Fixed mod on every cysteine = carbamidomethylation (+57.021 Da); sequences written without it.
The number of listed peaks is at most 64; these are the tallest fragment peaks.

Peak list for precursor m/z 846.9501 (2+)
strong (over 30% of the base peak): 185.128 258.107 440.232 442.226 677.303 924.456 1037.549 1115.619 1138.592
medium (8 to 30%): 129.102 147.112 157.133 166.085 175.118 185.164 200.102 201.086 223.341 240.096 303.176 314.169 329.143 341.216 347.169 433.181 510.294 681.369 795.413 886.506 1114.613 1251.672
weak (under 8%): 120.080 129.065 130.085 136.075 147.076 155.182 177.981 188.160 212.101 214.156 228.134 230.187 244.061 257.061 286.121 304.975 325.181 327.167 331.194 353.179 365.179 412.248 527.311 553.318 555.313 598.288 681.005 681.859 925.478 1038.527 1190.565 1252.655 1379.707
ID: LAEQITLENQIHQR - 99%
Modified residues: none | Monoisotopic mass: 1691.8955 Da | Intensity explained: 53% | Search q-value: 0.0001 | From protein: E1A-binding protein p400 (Ep400, Q8CHI8) | Residues: 770-783 | Measured neutral mass: 1691.886 Da
Fragment assignments: 157.133 (a2); 175.118 (y1); 185.128 (b2); 201.086 (internal AE); 240.096 (internal EQ-18); 258.107 (internal EQ); 303.176 (y2); 314.169 (b3); 329.143 (internal AEQ); 440.232 (y3); 442.226 (b4); 553.318 (y4); 555.313 (b5); 681.369 (y5); 681.859 (y11-17^2); 795.413 (y6); 924.456 (y7); 1037.549 (y8); 1138.592 (y9); 1251.672 (y10)

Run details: Sample species: Mus musculus. The sample: material: male germ cells; fraction: fraction 2. The sample was digested using trypsin. Instrument: Q Exactive HF, HCD.